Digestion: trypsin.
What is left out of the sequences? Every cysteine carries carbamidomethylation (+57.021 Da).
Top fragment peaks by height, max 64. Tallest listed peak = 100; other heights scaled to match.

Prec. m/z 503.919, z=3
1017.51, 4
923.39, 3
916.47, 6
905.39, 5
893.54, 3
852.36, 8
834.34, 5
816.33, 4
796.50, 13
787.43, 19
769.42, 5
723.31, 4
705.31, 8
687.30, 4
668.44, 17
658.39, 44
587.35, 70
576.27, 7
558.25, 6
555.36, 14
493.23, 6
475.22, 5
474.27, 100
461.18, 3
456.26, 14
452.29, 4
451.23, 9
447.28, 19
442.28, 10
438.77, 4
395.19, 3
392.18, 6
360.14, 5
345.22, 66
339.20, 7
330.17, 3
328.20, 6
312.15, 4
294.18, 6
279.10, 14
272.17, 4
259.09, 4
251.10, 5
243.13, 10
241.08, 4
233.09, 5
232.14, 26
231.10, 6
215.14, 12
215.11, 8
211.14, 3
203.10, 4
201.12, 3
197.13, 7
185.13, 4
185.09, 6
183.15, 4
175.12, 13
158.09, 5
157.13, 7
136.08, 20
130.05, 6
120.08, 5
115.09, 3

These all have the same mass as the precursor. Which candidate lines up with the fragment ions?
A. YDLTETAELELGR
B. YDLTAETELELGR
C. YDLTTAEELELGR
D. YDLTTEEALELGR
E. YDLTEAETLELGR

It's D: YDLTTEEALELGR. The counts of b and y ions that match are 13 for A, 11 for B, 12 for C, 15 for D and 11 for E.

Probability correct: 99%
Peak assignments: y1 175.12; y2 232.14; y3 345.22; y4 474.27; y5 587.35; y5++ 294.18; y6 658.39; y7 787.43; y8 916.47; y9 1017.51; b2 279.10; b3 392.18; b4 493.23; b6 723.31; b7 852.36; y1-NH3 158.09; y2-NH3 215.11; y3-NH3 328.20; y4-H2O 456.26; y7-H2O 769.42; b4-H2O 475.22; b5-H2O 576.27; b6-H2O 705.31; b8-H2O 905.39; a2 251.10; internal AL-CO 157.13; internal TT-H2O 185.09; internal AL 185.13; internal LT-H2O 197.13; internal TT 203.10; internal LT 215.14; internal TE 231.10; internal EE-H2O 241.08; internal LE 243.13; internal EE 259.09; internal DLT-H2O 312.15; internal DLT 330.17; internal TEE 360.14; internal TTEE 461.18; immonium Y 136.08
Probably mixed in: LPQLIGIPR, charge 2, m/z 503.82; its peaks: b2 211.14; y2 272.17; b3 339.20; y4 442.28; b4 452.29; y5 555.36; y6 668.44; y7 796.50